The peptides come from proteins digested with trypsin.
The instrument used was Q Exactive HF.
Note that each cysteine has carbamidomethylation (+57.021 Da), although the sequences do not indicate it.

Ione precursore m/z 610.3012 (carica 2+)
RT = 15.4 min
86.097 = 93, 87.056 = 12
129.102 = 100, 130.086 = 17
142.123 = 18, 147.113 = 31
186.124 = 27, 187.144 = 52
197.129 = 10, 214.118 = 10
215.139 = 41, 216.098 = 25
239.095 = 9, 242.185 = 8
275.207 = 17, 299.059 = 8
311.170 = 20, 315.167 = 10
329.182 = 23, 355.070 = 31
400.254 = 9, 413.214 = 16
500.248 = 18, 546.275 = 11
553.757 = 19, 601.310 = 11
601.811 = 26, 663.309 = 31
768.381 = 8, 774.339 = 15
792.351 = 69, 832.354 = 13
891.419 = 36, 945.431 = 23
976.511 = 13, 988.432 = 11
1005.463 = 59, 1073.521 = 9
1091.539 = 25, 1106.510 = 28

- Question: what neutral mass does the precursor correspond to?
  First m/z − 1.00728, then × 2: 1218.588 Da.

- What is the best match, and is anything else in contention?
  ITNVEYSHEK
Confidence: very strong

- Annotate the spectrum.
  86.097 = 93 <imm(L/I)>, 87.056 = 12 <imm(N)>
129.102 = 100 <y(1)-H2O>, 130.086 = 17 <y(1)-NH3>
142.123 = 18 <?>, 147.113 = 31 <y(1)>
186.124 = 27 <int. NV-CO>, 187.144 = 52 <a(2)>
197.129 = 10 <b(2)-H2O>, 214.118 = 10 <int. NV>
215.139 = 41 <b(2)>, 216.098 = 25 <int. TN>
239.095 = 9 <?>, 242.185 = 8 <?>
275.207 = 17 <?>, 299.059 = 8 <?>
311.170 = 20 <b(3)-H2O>, 315.167 = 10 <int. TNV>
329.182 = 23 <b(3)>, 355.070 = 31 <?>
400.254 = 9 <?>, 413.214 = 16 <y(3)>
500.248 = 18 <y(4)>, 546.275 = 11 <?>
553.757 = 19 <y(9) 2+>, 601.310 = 11 <?>
601.811 = 26 <?>, 663.309 = 31 <y(5)>
768.381 = 8 <?>, 774.339 = 15 <y(6)-H2O>
792.351 = 69 <y(6)>, 832.354 = 13 <?>
891.419 = 36 <y(7)>, 945.431 = 23 <?>
976.511 = 13 <?>, 988.432 = 11 <y(8)-NH3>
1005.463 = 59 <y(8)>, 1073.521 = 9 <?>
1091.539 = 25 <?>, 1106.510 = 28 <y(9)>
Another precursor seems to contribute: KDECEGLLKK (2+, m/z 610.32): y(2) (275.207), b(7) (832.354), b(8) (945.431), y(8) (976.511), b(9) (1073.521), y(9) (1091.539)